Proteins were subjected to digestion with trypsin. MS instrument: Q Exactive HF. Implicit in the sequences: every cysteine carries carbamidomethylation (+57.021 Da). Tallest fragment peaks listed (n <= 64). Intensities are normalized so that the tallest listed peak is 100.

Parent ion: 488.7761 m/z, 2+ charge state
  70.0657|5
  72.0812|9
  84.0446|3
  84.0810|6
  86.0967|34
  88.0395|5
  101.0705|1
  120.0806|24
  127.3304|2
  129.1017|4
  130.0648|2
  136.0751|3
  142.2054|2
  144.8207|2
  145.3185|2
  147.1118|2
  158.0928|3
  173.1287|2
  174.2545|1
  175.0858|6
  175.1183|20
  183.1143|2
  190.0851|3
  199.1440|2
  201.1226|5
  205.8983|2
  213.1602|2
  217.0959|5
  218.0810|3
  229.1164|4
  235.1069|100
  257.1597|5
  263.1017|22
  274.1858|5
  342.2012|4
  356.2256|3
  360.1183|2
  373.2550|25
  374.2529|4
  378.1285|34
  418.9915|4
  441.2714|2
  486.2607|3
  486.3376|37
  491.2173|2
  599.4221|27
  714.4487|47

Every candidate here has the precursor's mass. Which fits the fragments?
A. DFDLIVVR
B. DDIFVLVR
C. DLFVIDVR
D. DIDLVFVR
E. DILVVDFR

A. The b and y ion matches total 9 for A, 4 for B, 3 for C, 3 for D and 4 for E.

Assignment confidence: 99%
What each peak is: 72.0812 is imm V, 86.0967 is imm L/I, 88.0395 is a1, 120.0806 is imm F, 158.0928 is y1-NH3, 175.1183 is y1, 199.1440 is VV internal, 201.1226 is DL-CO internal, 213.1602 is IV internal, 229.1164 is DL internal, 235.1069 is a2, 257.1597 is y2-NH3, 263.1017 is b2, 274.1858 is y2, 342.2012 is DLI internal, 356.2256 is y3-NH3, 360.1183 is b3-H2O, 373.2550 is y3, 378.1285 is b3, 441.2714 is DLIV internal, 486.3376 is y4, 491.2173 is b4, 599.4221 is y5, 714.4487 is y6